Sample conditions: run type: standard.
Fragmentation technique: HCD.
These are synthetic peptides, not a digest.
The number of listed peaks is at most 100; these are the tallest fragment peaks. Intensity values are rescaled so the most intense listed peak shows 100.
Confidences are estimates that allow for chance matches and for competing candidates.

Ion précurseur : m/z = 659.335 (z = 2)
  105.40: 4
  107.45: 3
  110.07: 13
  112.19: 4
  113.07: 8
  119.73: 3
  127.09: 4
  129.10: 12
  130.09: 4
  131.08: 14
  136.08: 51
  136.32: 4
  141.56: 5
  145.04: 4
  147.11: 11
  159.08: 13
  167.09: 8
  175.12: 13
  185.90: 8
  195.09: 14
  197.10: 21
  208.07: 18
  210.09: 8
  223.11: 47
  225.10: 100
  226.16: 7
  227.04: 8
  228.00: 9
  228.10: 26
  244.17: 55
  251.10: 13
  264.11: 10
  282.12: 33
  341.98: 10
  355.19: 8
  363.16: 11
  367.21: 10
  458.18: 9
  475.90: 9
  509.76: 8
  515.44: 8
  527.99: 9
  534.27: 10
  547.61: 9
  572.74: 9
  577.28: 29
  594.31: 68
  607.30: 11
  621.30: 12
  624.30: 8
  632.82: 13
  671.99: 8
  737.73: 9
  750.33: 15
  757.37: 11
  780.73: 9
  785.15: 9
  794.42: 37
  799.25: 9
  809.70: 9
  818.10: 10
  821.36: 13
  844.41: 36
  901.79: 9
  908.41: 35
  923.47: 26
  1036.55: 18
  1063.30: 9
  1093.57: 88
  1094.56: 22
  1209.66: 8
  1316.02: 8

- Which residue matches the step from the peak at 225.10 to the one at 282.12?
  The interval measures 57.02 and matches glycine (G), residue mass 57.02.

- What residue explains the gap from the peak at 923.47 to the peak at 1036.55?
  Measured gap 113.08 versus residue mass 113.08: a match to leucine or isoleucine (L/I).

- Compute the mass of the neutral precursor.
  1316.655 Da [(m/z − 1.00728) × 2].

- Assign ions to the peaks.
  110.07,Imm-H
175.12,y1
197.10,a2
225.10,b2
264.11,b3-H2O
282.12,b3
355.19,internal TVPG
577.28,y5-NH3
594.31,y5
607.30,y11-NH3(2+)
794.42,y7
923.47,y8
1036.55,y9
1093.57,y10

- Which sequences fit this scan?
  - SHGLETVPGHQR [99%]

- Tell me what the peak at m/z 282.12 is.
  Assignment for m/z 282.12: b3, i.e. the first 3 residues (SHG), charge 1+.